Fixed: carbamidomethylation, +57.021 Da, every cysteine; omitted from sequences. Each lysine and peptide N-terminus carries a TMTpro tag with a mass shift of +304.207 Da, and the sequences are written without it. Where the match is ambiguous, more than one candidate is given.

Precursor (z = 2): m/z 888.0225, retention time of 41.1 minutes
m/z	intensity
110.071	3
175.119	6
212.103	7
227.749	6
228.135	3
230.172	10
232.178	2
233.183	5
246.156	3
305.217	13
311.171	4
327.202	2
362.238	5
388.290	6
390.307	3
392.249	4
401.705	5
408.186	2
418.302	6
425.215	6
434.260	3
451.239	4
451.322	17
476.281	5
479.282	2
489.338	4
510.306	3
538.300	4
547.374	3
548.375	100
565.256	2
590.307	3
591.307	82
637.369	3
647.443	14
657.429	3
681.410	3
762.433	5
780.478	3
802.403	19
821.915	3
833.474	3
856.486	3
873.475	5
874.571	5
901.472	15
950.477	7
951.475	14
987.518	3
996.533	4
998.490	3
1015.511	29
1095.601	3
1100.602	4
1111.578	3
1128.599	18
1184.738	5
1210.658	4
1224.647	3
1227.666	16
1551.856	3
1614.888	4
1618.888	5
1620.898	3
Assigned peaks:
  212.103 PN internal
  228.135 NI internal
  305.217 cleaved tag
  311.171 PNV internal
  327.202 VNI internal
  362.238 b1
  425.215 PNVN internal
  451.322 y1
  476.281 b2
  538.300 PNVNI internal
  548.375 y2
  591.307 b3
  637.369 PNVNIV internal
  647.443 y3
  802.403 b5
  873.475 a6
  874.571 y5
  901.472 b6
  987.518 a7
  998.490 b7-NH3
  1015.511 b7
  1100.602 a8
  1111.578 b8-NH3
  1128.599 b8
  1184.738 y8
  1227.666 b9
Suggested sequence: GNDPNVNIVPK
Confidence: high, 99%
PTMs: only the fixed ones
Bonds covered: 9 of 10
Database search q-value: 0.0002
From protein: Protein PRRC2C (PRRC2C, Q9Y520)
Position in protein: 69-79
Organism: Homo sapiens
Observed mass: 1774.030 Da
Order not fixed by the main ion series: P4-N5

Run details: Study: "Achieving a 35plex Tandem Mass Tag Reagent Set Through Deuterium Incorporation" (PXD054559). The sample under study is from Homo sapiens. Experimental condition: material: cells. Proteolysis was carried out with trypsin. Fragmentation was carried out by HCD.